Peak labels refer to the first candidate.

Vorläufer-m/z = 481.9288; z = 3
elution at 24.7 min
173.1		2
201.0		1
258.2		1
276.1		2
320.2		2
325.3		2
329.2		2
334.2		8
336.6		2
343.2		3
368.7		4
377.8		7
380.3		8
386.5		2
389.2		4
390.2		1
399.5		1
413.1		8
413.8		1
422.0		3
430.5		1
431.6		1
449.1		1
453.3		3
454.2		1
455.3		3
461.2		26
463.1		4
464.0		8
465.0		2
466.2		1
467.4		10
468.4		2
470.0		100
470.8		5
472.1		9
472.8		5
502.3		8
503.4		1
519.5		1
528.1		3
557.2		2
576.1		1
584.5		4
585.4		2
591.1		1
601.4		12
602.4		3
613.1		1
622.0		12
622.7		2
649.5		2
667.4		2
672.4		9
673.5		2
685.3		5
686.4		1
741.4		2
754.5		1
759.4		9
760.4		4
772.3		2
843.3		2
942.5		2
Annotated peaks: b_6-H2O++ = 334.2; b_6++ = 343.2; b_7-H2O++ = 377.8; y_7++ = 380.3; y_3 = 389.2; y_3 13C = 390.2; b_9++ = 472.1; y_4 = 502.3; y_4 13C = 503.4; y_5 = 601.4; y_5 13C = 602.4; b_12++ = 649.5; y_6 = 672.4; y_6 13C = 673.5; b_6 = 685.3; b_6 13C = 686.4; y_7 = 759.4; y_7 13C = 760.4; b_8 = 843.3
Call: E[Dehydrated]KQDTTSAVLLEK
Conf.: low
Next best: EKQD[Dehydrated]TTSAVLLEK (very low); EKQDTT[Dehydrated]SAVLLEK (very low); EKQDT[Dehydrated]TSAVLLEK (very low)
Positional isomers that this scan does not fully resolve.
Source protein: Bacterioferritin BfrA (bfr, P9WPQ9)

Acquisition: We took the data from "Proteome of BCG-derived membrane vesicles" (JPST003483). Sample species: Mycobacterium tuberculosis variant bovis BCG. Sample details: strain: BCG; material: membrane vesicles; extract: SDS-PAGE in-gel tryptic digest. The digestion used trypsin. Instrument of acquisition: LTQ Orbitrap Velos Pro. The fragment scans are low resolution (about ±0.5 m/z).